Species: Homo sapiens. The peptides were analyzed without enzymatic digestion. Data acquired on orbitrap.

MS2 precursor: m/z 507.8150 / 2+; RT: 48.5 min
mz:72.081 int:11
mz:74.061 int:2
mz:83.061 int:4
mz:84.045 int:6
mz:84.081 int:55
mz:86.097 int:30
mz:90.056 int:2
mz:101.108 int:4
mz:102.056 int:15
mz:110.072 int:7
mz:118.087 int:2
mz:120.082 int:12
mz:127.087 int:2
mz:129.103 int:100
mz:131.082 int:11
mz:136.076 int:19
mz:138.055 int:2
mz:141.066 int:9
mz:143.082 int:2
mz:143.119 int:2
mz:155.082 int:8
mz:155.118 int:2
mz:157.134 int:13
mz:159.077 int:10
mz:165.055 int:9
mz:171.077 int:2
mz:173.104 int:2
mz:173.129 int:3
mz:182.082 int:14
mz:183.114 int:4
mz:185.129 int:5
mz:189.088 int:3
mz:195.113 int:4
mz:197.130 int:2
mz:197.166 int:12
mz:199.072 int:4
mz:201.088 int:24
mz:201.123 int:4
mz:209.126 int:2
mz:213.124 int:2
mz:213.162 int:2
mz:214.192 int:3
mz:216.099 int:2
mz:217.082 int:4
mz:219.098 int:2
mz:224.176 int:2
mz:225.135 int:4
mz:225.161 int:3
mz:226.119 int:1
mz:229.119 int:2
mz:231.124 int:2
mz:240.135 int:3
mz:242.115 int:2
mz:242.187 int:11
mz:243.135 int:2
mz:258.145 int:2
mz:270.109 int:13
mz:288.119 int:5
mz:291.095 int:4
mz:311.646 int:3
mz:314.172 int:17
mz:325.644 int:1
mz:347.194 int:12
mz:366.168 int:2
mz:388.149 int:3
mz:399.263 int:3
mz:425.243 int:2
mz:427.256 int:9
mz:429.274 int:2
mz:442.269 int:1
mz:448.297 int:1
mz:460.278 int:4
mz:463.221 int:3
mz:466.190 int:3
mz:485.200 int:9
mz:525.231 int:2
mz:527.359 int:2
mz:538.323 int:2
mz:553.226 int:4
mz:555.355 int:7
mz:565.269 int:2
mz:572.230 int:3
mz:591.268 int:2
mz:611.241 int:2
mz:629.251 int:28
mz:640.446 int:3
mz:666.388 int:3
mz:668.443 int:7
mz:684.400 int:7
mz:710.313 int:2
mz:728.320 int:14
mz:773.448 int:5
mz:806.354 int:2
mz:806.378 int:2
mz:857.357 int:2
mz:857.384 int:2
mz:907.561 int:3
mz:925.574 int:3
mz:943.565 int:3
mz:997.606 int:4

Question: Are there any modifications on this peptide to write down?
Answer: No, none.

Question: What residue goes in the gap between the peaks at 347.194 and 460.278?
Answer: Between the peaks lies a gap of 113.084, matching leucine or isoleucine (L/I), for which the residue mass is 113.084.

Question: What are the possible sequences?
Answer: ALKELLKEA
Match probability: 0.85
Other candidates: AIKEILTQV 0.10

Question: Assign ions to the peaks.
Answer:
m/z 84.045: imm. E-H2O
m/z 84.081: imm. K-NH3
m/z 86.097: imm. L/I
m/z 90.056: y1
m/z 101.108: imm. K
m/z 102.056: imm. E
m/z 157.134: a2
m/z 185.129: b2
m/z 201.088: y2-H2O
m/z 213.124: b4-NH3^2
m/z 219.098: y2
m/z 347.194: y3
m/z 425.243: b4-NH3
m/z 442.269: b4
m/z 460.278: y4
m/z 527.359: a5
m/z 538.323: b5-NH3
m/z 555.355: b5
m/z 640.446: a6
m/z 668.443: b6
m/z 684.400: y6-H2O
m/z 907.561: b8-H2O
m/z 925.574: b8